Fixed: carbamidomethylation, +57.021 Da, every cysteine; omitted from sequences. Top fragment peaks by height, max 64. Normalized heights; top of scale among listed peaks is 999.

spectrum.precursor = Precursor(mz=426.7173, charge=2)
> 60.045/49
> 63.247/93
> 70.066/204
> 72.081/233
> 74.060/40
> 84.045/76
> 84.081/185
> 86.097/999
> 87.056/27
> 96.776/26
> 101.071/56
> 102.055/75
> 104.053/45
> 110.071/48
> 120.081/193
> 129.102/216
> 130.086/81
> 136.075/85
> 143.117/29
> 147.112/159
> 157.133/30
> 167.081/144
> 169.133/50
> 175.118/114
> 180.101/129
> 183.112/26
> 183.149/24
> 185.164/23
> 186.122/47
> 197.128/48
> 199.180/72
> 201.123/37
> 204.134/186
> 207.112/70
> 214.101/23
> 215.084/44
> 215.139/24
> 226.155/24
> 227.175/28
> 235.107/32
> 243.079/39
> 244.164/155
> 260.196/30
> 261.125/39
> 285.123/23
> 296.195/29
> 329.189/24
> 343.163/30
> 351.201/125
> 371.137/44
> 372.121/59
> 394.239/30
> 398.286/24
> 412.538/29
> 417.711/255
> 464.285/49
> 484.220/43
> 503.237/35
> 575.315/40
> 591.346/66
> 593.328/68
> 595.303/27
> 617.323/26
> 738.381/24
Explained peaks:
immonium E-H2O 84.045
immonium K-NH3 84.081
immonium L/I 86.097
a1 101.071
immonium E 102.055
immonium M 104.053
immonium F 120.081
y1-H2O 129.102
y1-NH3 130.086
y1 147.112
y2-H2O 186.122
y2 204.134
b2-NH3 243.079
y3 351.201
b3-H2O 371.137
b3-NH3 372.121
p-H2O 2+ 417.711
y4 464.285
b4-H2O 484.220
y5-H2O 575.315
y5 593.328
Candidate peptides:
- QMELFGK [99%]
Formula: C38H61N9O11S | Mass error: -1.3 ppm | Matched intensity: 56% | Bonds covered: 5 of 6 | Neutral mass: 851.420 Da | Residues the ladder does not order: Q1-M2

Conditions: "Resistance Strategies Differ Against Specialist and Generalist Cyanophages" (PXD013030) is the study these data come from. Sample details: organism: Synechococcus; treatment: cyanophage infection. Protein cleavage by trypsin. Instrument = Q Exactive; fragmentation = HCD.